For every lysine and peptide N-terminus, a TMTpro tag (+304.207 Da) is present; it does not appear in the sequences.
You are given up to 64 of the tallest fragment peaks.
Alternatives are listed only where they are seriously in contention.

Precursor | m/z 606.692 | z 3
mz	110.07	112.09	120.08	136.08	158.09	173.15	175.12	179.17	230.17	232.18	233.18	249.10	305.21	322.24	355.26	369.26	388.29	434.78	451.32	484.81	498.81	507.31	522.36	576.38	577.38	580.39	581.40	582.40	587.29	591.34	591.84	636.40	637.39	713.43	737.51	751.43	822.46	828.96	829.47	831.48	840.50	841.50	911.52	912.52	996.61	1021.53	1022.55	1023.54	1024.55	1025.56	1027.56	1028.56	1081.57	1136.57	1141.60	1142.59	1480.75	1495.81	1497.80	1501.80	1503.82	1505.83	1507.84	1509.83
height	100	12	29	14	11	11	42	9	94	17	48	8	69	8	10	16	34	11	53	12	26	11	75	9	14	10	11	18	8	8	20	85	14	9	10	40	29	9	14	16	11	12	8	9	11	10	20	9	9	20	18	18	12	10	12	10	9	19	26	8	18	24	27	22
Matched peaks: y1 (451.32); y2 (522.36); y3 (636.40); y4 (751.43); y5 (822.46); y7 (1081.57); b1 (737.51); b1++ (369.26); b2++ (434.78); b3 (996.61); b3++ (498.81); b5++ (591.84); intact tag (305.21)
Peptide matches: {"KMQAN(+0.98)NAK": "85%", "KMQANN(+0.98)AK": "10%"}
The fragments leave the site open.
Formula: C60[13C]21H139N15[15N]6O22S
Theoretical neutral mass: 1817.0651 Da
Matched intensity: 33%
Cleavages seen: 7 of 7
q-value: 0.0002
Protein's organism: Homo sapiens
Order not fixed by the main ion series: none

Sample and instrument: The sample was obtained from Homo sapiens. Sample conditions: strain: LNCaP; material: nuclear lysate. Digestion protease: trypsin. Instrument used: Orbitrap Exploris 480. Fragmentation used: HCD.